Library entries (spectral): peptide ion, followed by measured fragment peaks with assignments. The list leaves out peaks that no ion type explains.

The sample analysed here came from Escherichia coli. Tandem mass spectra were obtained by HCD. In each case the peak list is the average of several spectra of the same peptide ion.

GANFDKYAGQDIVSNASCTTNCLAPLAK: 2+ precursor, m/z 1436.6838
200.141 3 y2-H2O+
211.145 7 int. PL
218.151 15 y2+
243.110 10 b3+
362.185 7 a4+
377.148 4 int. NFD
390.180 6 b4+
410.279 4 y4-H2O+
428.289 100 y4+
488.180 4 b5-NH3+
499.326 19 y5+
505.206 11 b5+
612.412 4 y6+
633.304 7 b6+
768.369 4 a7+
778.355 10 b7-H2O+
796.367 26 b7+
867.405 23 b8+
924.426 6 b9+
1052.484 8 b10+
1167.515 15 b11+
1263.581 4 b12-NH3+
1280.601 11 b12+
1281.602 11 b12+ iso1
1363.643 5 b27++
1372.655 4 y26++
1379.669 17 b13+
1380.670 19 b13+ iso1
1427.678 26 p-H2O++
1466.700 4 b14+
1467.705 5 b14+ iso1
1580.743 4 b15+
1581.745 5 b15+ iso1
1651.779 4 b16+
1652.785 6 b16+ iso1
2427.068 7 b24-H2O+
Probability correct: 99%

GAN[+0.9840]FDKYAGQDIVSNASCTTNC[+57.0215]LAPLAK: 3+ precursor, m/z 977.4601
101.071 15 a2+
120.081 17 imm F
129.066 11 b2+
129.102 27 y1-H2O+
130.086 7 y1-NH3+
136.076 28 imm Y
147.113 11 y1+
169.097 4 int. AP
183.149 17 int. PL-CO
185.127 6 int. LA
200.139 6 y2-H2O+
201.123 11 y2-NH3+
202.082 12 int. SN
211.144 17 int. PL
218.150 32 y2+
229.118 7 int. DI
235.107 20 int. YA
244.092 6 b3+
244.129 5 int. DK
275.080 5 int. NC[+57.0215]
301.114 13 int. GQD
331.233 7 y3+
345.157 4 int. C[+57.0215]LA
353.218 4 int. APLA
372.151 6 int. AGQD
378.129 7 int. N[+0.9840]FD
388.165 3 int. NC[+57.0215]L
410.275 4 y4-H2O+
428.286 100 y4+
499.323 25 y5+
584.748 7 b11++
612.407 7 y6+
634.282 4 b6+
772.438 7 y7+
797.346 10 b7+
868.383 10 b8+
886.480 6 y8+
987.527 5 y9+
1053.460 4 b10+
1088.573 5 y10+
1168.490 21 b11+
1191.582 6 y11+
1278.614 10 y12+
1281.574 5 b12+
Probability correct: 99%